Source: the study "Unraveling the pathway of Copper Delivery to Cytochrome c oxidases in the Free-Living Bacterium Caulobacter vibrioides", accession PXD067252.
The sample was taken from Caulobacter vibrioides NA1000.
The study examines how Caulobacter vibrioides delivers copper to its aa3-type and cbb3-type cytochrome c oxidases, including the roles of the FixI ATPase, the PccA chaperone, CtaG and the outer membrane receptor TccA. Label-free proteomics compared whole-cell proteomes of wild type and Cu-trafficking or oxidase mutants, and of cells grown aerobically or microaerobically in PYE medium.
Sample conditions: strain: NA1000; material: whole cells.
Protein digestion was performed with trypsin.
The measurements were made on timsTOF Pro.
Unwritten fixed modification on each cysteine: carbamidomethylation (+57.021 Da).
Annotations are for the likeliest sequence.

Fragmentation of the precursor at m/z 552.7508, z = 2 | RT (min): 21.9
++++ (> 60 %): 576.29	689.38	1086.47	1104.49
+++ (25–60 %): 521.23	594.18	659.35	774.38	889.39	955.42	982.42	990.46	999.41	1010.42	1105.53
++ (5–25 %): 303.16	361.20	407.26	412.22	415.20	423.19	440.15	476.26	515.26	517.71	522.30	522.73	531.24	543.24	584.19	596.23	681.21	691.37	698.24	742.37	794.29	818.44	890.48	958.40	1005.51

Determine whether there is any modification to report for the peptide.
No modifications to list.

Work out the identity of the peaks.
407.26 y3
522.30 y4
659.35 y5
774.38 y6
990.46 y8
698.24 b6
958.40 b8
681.21 b6-NH3
794.29 b7-NH3

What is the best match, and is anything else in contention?
NTDDHDLFK, 0.99

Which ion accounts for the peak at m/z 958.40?
The ion observed at m/z 958.40 is b8. It represents the first 8 residues (NTDDHDLF), charge 1+.

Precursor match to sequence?
Error -1.2 ppm vs. calculated m/z 552.7515.